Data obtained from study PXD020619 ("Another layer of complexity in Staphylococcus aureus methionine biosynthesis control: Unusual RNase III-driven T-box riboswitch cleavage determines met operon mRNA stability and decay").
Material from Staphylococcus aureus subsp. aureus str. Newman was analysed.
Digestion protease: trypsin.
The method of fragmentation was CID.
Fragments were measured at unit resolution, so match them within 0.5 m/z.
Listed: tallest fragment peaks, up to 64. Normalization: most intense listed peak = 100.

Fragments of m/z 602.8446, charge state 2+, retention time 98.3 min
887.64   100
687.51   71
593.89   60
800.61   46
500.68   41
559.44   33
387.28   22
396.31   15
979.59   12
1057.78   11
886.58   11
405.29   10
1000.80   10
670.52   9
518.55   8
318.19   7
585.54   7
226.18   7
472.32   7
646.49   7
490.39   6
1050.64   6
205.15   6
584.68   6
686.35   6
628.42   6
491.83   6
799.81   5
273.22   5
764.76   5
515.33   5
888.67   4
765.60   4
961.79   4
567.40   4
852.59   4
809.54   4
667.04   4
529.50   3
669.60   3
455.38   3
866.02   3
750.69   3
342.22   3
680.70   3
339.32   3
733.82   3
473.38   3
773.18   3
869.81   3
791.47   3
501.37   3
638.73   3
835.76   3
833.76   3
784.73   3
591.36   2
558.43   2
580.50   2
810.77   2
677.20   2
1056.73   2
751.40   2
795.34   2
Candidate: FGLSIQYGLAK[Label:13C(6)15N(2)], 99%
Molecular formula: C51[13C]6H89N11[15N]2O15
Calculated mass: 1203.6743 Da
Mass error: +0.3 ppm
Share of listed intensity explained: 75%
Cleavages seen: 10 of 10
Protein's organism: Staphylococcus aureus
Precursor neutral mass: 1203.675 Da
Peaks accounted for: 205.15 b2 | 226.18 y2 | 318.19 b3 | 339.32 y3 | 387.28 b4-H2O | 396.31 y4 | 405.29 b4 | 500.68 y9^2+ | 559.44 y5 | 593.89 precursor-H2O^2+ | 628.42 b6-H2O | 646.49 b6 | 670.52 y6-NH3 | 687.51 y6 | 791.47 b7-H2O | 800.61 y7 | 809.54 b7 | 887.64 y8 | 888.67 y8 isotope | 979.59 b9 | 1000.80 y9 | 1050.64 b10 | 1057.78 y10